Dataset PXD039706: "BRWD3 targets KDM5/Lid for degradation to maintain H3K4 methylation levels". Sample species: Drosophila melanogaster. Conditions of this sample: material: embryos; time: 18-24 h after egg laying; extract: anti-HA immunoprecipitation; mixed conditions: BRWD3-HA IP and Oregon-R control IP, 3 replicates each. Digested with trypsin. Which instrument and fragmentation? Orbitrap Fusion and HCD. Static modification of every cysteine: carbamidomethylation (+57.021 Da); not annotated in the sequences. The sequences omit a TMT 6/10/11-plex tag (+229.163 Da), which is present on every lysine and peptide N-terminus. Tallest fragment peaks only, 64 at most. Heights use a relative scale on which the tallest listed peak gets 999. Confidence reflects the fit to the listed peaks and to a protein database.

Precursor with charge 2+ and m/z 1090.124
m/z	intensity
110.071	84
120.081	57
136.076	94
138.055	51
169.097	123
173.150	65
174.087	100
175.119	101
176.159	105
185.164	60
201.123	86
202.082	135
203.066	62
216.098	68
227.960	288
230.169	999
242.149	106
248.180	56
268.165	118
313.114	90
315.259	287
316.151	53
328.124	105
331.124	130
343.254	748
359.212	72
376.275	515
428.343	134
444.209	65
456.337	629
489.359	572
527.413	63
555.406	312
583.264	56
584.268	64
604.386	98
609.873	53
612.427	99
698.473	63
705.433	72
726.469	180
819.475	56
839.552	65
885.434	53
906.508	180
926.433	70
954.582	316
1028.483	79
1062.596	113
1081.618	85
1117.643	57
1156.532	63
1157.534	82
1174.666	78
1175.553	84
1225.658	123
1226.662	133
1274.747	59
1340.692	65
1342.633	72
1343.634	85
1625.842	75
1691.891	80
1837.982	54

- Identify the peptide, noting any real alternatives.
  LIVGNLDYGVSNTDIK, probability 0.99

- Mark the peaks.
  - immonium Y, 136.076
- int. SN-CO, 174.087
- int. SN, 202.082
- int. NT, 216.098
- cleaved tag, 230.169
- int. NTD-H2O, 313.114
- a1, 315.259
- int. NTD, 331.124
- b1, 343.254
- y1, 376.275
- a2, 428.343
- int. NTDI, 444.209
- b2, 456.337
- y2, 489.359
- a3, 527.413
- b3, 555.406
- y3, 604.386
- b4, 612.427
- a5, 698.473
- y4, 705.433
- b5, 726.469
- y5, 819.475
- b6, 839.552
- y6, 906.508
- b7, 954.582
- y8, 1062.596
- b8, 1117.643
- b9, 1174.666
- y9, 1225.658
- y9 13C, 1226.662
- y10, 1340.692

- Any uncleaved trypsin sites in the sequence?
  No missed cleavages.